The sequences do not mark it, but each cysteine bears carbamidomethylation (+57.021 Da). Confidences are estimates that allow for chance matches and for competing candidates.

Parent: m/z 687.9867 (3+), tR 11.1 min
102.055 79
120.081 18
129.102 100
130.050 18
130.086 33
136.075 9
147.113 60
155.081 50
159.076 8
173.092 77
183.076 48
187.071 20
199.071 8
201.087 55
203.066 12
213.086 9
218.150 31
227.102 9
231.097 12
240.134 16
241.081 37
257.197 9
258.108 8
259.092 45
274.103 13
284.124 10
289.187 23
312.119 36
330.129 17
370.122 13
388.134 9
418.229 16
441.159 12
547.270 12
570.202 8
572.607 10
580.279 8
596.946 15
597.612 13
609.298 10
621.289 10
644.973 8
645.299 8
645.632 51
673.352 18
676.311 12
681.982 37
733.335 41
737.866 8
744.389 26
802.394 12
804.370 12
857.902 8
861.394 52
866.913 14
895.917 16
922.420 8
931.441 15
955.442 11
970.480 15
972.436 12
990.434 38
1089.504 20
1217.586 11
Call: EAEEEEKKVEGAGEEQ(deam)AAK, 0.99
Modifications: deamidation on Q16 | Monoisotopic mass: 2060.9386 Da | Share of listed intensity explained: 75% | Source protein: Neurofilament light polypeptide (NEFL, P07196) | Observed mass: 2060.938 Da
Matched peaks:
102.055 79 a1
120.081 18 ?
129.102 100 y1-H2O
130.050 18 ?
130.086 33 y1-NH3
136.075 9 ?
147.113 60 y1
155.081 50 ?
159.076 8 int(EG-CO)
173.092 77 a2
183.076 48 b2-H2O
187.071 20 int(EG)
199.071 8 ?
201.087 55 b2
203.066 12 ?
213.086 9 ?
218.150 31 y2
227.102 9 ?
231.097 12 int(EE-CO)
240.134 16 ?
241.081 37 int(EE-H2O)
257.197 9 int(KK)
258.108 8 int(EGA)
259.092 45 int(EE)
274.103 13 ?
284.124 10 ?
289.187 23 y3
312.119 36 b3-H2O
330.129 17 b3
370.122 13 int(EEE-H2O)
388.134 9 int(EEE)
418.229 16 y4
441.159 12 b4-H2O
547.270 12 y5
570.202 8 b5-H2O
572.607 10 ?
580.279 8 ?
596.946 15 ?
597.612 13 ?
609.298 10 y12++
621.289 10 y17+++
644.973 8 y18+++
645.299 8 ?
645.632 51 ?
673.352 18 y13++
676.311 12 y6
681.982 37 precursor-H2O+++
733.335 41 y7
737.866 8 y14++
744.389 26 ?
802.394 12 y15++
804.370 12 y8
857.902 8 y16-H2O++
861.394 52 y9
866.913 14 y16++
895.917 16 ?
922.420 8 ?
931.441 15 y17++
955.442 11 b8-H2O
970.480 15 ?
972.436 12 ?
990.434 38 y10
1089.504 20 y11
1217.586 11 ?

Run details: This sample is of Homo sapiens origin. The sample: run type: fraction series; material: post-mortem brain tissue; clinical group: dementia; fraction: ERLIC fraction 14. Proteolysis was carried out with trypsin. MS2 fragmentation method: HCD.